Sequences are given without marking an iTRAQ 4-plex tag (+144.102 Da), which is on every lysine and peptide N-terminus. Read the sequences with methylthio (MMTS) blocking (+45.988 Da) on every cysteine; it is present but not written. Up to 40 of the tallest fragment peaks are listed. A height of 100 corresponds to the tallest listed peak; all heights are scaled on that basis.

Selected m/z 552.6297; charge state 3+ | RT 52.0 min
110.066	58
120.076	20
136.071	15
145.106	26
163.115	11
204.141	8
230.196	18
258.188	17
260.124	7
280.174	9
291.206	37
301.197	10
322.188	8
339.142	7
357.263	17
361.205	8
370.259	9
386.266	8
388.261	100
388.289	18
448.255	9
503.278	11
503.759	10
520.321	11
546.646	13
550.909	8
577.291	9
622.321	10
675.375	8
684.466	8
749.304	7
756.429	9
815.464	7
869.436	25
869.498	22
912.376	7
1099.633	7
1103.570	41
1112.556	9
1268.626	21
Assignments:
230.196	a1
258.188	b1
357.263	b2
388.261	y2
503.759	b7²⁺
520.321	b3
577.291	b8²⁺
869.436	b6
1268.626	b9
Candidates: {"LVYFSDHFDPK": "confident"}
Modifications: only the fixed ones; Molecular formula: C74[13C]6H114N16[15N]2O20; Calculated monoisotopic mass: 1654.8599 Da; Cleavages seen: 7 of 10; Precursor neutral mass: 1654.867 Da; Residues the ladder does not order: F4-D6, P10-K11

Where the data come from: Biological source: Arabidopsis thaliana. Conditions of this sample: material: root; fraction: SCX fraction 48. The protease here was trypsin. For these measurements the instrument was TripleTOF 5600.